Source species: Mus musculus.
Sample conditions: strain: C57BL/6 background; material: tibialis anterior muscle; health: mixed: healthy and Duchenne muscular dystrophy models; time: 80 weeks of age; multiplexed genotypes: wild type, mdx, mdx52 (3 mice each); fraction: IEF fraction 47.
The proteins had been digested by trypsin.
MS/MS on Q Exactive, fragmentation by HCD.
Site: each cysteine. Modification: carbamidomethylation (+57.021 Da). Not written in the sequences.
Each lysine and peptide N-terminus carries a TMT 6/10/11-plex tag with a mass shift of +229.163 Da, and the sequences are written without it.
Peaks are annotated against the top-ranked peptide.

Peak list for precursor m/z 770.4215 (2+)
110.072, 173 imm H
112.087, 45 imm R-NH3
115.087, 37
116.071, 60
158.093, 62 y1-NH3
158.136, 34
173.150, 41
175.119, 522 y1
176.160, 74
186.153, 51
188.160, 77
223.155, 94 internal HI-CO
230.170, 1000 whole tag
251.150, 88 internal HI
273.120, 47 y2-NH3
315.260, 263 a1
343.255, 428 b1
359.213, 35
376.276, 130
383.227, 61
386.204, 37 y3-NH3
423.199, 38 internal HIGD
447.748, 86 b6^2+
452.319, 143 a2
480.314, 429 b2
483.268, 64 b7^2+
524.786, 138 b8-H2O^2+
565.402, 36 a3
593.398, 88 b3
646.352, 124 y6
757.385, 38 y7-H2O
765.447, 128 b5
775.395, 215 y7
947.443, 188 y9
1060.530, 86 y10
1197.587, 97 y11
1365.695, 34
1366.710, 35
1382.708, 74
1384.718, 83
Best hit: LHIGDEATALDR
P(correct): 99%
Modified residues: only the fixed ones
Elemental formula: C63[13C]4H111N18[15N]O22
Mass error: +1.9 ppm
Share of listed intensity explained: 85%
Bond coverage: 7 of 11
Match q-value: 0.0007
Protein match: Dual specificity phosphatase 29 (Dusp29, Q8BK84)
Protein positions: 61-72
Order not fixed by the main ion series: G4-D5, T8-D11